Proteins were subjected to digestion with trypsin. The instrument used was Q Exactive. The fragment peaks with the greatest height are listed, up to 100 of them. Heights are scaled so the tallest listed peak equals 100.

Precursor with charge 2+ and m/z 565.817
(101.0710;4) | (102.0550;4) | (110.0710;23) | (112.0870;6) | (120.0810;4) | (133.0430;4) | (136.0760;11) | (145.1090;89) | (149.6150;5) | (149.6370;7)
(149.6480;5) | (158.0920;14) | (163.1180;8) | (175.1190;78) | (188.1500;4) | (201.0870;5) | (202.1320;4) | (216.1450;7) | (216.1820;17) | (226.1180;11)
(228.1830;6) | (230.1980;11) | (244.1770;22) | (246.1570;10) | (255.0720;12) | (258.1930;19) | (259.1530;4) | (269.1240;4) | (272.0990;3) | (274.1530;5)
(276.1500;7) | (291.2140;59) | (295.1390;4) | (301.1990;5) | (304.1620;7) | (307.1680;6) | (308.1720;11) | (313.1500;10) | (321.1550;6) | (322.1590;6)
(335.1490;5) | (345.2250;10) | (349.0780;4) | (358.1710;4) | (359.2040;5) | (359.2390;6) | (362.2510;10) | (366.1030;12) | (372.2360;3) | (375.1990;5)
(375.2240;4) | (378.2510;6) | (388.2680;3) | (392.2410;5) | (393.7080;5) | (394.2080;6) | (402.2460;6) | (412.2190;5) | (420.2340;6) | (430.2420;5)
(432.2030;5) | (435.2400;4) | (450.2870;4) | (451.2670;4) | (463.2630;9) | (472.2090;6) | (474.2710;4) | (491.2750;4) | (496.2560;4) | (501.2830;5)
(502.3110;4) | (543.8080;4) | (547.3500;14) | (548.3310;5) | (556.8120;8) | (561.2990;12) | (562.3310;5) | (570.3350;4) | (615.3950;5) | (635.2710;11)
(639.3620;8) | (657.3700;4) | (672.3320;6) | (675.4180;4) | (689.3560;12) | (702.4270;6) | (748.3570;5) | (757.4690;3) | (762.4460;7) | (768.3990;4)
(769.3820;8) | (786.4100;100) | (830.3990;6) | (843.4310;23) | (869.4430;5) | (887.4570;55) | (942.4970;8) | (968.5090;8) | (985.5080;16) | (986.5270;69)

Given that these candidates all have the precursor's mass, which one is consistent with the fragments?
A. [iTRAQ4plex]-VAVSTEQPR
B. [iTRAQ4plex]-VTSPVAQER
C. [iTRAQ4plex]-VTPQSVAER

C: [iTRAQ4plex]-VTPQSVAER. A count of matched b and y ions gives 3 for A, 7 for B and 13 for C.

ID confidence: very high
Peaks accounted for: 175.12 = y1 +R | 304.16 = y2 +E | 375.20 = y3 +A | 474.27 = y4 +V | 561.30 = y5 +S | 689.36 = y6 +Q | 786.41 = y7 +P | 393.71 = y7++ | 887.46 = y8 +T | 244.18 = b1 +[iTRAQ4plex]-V | 345.23 = b2 +T | 570.34 = b4 +PQ | 657.37 = b5 +S | 158.09 = y1-NH3 | 358.17 = y3-NH3 | 672.33 = y6-NH3 | 768.40 = y7-H2O | 769.38 = y7-NH3 | 869.44 = y8-H2O | 639.36 = b5-H2O | 216.18 = a1 | 556.81 = parent-H2O++ | 295.14 = internal PQS-H2O | 313.15 = internal PQS | 412.22 = internal PQSV | 101.07 = Imm-Q | 102.06 = Imm-E | 112.09 = Imm-R-NH3 | 145.11 = tag ion